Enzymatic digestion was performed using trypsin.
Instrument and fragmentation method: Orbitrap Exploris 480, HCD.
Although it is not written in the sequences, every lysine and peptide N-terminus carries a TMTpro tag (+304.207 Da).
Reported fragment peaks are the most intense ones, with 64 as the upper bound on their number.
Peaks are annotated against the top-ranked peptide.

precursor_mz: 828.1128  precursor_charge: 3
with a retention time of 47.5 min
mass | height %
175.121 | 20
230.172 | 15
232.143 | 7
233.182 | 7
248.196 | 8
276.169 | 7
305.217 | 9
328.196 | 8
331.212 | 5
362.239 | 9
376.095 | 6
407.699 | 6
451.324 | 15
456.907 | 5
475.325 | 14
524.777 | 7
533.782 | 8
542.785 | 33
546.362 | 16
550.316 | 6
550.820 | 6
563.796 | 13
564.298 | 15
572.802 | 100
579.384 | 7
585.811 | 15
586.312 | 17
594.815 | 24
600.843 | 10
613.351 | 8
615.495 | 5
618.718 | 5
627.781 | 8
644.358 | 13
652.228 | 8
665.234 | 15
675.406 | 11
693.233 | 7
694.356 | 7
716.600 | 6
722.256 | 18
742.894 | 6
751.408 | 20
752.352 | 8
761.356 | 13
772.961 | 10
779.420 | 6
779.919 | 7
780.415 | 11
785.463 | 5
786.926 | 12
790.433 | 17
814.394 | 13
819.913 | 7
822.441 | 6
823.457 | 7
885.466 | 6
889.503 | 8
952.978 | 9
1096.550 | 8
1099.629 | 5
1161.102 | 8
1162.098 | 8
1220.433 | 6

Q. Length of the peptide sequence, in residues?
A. 17 residues in total.

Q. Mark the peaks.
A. 451.32 (y1 +K), 579.38 (y2 +Q), 823.46 (y4 +ED), 1096.55 (y7 +DAS), 1099.63 (b7), 550.32 (b7++), 600.84 (b8++ +T), 644.36 (b9++ +S), 751.41 (b11++ +VD), 786.93 (b12++ +A), 742.89 (b11-NH3++), 822.44 (prec-NH3+++), 305.22 (intact tag), 550.82 (b7++ 13C)

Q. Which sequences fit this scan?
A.
* RPEAVQNTSVDASEDQK, probability 99%

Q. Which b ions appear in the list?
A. b7, b8, b9, b11 and b12.

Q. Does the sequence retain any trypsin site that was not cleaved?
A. Zero missed sites.

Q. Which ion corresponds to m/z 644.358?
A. The peak at m/z 644.358 is b9++: the first 9 residues (RPEAVQNTS), charge 2+.

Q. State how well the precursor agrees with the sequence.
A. The m/z calculates to 828.1058, so the error is +8.4 ppm.